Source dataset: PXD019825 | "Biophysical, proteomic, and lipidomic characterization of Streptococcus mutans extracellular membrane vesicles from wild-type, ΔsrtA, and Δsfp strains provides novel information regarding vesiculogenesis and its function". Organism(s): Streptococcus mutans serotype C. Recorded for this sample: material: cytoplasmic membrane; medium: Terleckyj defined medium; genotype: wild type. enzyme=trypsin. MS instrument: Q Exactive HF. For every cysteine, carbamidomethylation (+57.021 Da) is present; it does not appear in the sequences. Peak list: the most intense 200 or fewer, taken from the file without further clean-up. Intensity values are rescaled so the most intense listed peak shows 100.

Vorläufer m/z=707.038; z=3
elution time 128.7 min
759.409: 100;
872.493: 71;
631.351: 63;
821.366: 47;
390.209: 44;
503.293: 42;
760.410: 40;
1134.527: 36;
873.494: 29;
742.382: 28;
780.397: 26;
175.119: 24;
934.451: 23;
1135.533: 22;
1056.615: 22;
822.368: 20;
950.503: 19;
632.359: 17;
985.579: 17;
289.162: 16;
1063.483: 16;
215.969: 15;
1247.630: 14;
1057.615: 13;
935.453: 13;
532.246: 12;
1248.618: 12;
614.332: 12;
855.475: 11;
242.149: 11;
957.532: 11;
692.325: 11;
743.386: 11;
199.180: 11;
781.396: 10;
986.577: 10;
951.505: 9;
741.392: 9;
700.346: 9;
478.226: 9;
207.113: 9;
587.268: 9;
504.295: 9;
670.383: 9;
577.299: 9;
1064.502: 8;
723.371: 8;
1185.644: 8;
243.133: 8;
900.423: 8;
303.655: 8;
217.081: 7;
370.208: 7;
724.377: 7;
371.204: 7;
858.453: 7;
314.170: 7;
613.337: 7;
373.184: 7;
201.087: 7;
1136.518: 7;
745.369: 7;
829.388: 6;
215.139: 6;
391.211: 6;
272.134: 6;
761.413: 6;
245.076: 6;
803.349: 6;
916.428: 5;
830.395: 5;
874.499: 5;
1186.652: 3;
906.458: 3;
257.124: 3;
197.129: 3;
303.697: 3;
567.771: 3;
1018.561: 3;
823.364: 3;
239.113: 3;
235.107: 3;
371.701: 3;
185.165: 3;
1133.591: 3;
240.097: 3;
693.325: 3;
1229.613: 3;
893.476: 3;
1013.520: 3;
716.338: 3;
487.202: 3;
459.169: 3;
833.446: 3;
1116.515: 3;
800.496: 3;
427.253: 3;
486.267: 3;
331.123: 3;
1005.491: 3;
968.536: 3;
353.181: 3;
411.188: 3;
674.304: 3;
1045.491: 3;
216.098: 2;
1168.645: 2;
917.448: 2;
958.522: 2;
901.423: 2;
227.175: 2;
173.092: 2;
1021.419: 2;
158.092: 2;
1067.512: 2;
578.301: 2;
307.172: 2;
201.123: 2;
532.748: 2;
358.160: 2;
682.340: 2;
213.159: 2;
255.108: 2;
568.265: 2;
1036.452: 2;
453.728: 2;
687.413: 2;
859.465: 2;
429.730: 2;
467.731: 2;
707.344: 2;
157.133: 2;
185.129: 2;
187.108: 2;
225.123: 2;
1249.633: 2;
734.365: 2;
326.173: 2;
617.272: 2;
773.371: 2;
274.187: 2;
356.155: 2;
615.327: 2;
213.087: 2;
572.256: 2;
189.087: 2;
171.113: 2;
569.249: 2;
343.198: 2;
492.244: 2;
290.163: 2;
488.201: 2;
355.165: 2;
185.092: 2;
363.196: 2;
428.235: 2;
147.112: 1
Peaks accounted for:
  157.133 internal-AL-CO
  158.092 y1-NH3
  173.092 internal-EA-CO
  175.119 y1
  185.129 internal-AL
  197.129 internal-IT-H2O
  199.180 internal-LL-CO
  201.087 internal-EA
  207.113 a2
  215.139 internal-IT
  216.098 internal-TN
  217.081 internal-DE-CO
  225.123 internal-EI-H2O
  227.175 internal-LL
  235.107 b2
  242.149 internal-LQ
  243.133 internal-EI
  245.076 internal-DE
  257.124 internal-QQ
  272.134 y2-NH3
  289.162 y2
  290.163 y2 isotope
  307.172 y5-H2O++
  314.170 internal-IEA
  343.198 internal-KDV
  358.160 internal-DEI
  370.208 internal-LQQ
  371.204 y6-H2O++
  373.184 y3-NH3
  390.209 y3
  391.211 y3 isotope
  411.188 b7++
  427.253 internal-IEAL
  428.235 y7-NH3++
  459.169 internal-DVDE
  467.731 b8++
  478.226 b4
  486.267 y4-NH3
  487.202 internal-DEIE
  488.201 internal-DEIE isotope
  503.293 y4
  504.295 y4 isotope
  532.246 b9++
  532.748 b9++ isotope
  567.771 b10++
  577.299 b5
  578.301 b5 isotope
  613.337 y5-H2O
  631.351 y5
  632.359 y5 isotope
  692.325 b6
  693.325 b6 isotope
  741.392 y6-H2O
  742.382 y6-NH3
  743.386 y6-NH3 isotope
  759.409 y6
  760.410 y6 isotope
  761.413 y6 2nd isotope
  803.349 b7-H2O
  821.366 b7
  822.368 b7 isotope
  823.364 b7 2nd isotope
  855.475 y7-NH3
  872.493 y7
  873.494 y7 isotope
  874.499 y7 2nd isotope
  906.458 a8
  934.451 b8
  935.453 b8 isotope
  985.579 y8
  986.577 y8 isotope
  1045.491 b9-H2O
  1056.615 y9
  1057.615 y9 isotope
  1116.515 b10-H2O
  1134.527 b10
  1135.533 b10 isotope
  1229.613 b11-H2O
Proposed peptides:
1) SFKDVDEIEALLQQITNR: 0.99
Backbone bonds with an ion: 15 of 17
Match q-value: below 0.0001
Source protein: Transcriptional repressor NrdR (nrdR, Q8DS88)
Location: 133-150
Neutral mass: 2118.092 Da
Residues the ladder does not order: S1-F2, K3-D4